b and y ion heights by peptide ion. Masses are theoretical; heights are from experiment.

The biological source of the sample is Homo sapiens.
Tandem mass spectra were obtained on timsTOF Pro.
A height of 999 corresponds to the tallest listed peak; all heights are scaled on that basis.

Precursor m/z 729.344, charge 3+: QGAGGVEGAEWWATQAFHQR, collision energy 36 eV
303.178 71 y2
572.786 986 y9^2+
587.305 361 y4
599.278 226 b7
658.342 999 y5
665.826 548 y10^2+
727.337 271 b9
730.347 618 y11^2+
765.865 122 y12^2+
786.401 515 y6
794.376 638 y13^2+
856.380 296 b10
858.898 400 y14^2+
887.448 496 y7
942.427 844 b18^2+
958.485 477 y8
1029.482 445 y19^2+
1144.565 451 y9
1459.687 251 y11

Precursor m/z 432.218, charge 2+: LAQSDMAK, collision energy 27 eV
313.187 999 b3
349.190 496 y3
464.217 577 y4
551.249 617 y5
679.308 543 y6
750.345 986 y7

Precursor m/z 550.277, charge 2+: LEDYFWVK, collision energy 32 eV
243.134 999 b2
358.161 550 b3
432.261 347 y3
579.329 581 y4
742.392 245 y5
857.419 418 y6
986.462 479 y7

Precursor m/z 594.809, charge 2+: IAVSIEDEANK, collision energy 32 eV
461.235 513 y4
576.262 508 y5
705.305 727 y6
818.389 377 y7
905.421 999 y8
1004.490 683 y9
1075.527 241 y10

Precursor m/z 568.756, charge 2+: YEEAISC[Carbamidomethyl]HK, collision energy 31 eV
284.172 937 y2
293.113 472 b2
422.156 819 b3
444.202 291 y3
493.193 673 b4
531.234 749 y4
644.318 395 y5
693.309 333 b6
715.356 923 y6
844.398 999 y7
973.441 395 y8

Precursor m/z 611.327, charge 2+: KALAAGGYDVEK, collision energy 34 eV
276.155 677 y2
313.223 579 b3
375.224 526 y3
384.261 999 b4
455.298 506 b5
490.251 368 y4
512.319 664 b6
653.314 703 y5
710.336 592 y6
732.404 532 b8
767.357 677 y7
838.394 993 y8
847.431 539 b9
909.431 868 y9
946.499 651 b10
1022.515 887 y10
1075.542 500 b11
1093.552 638 y11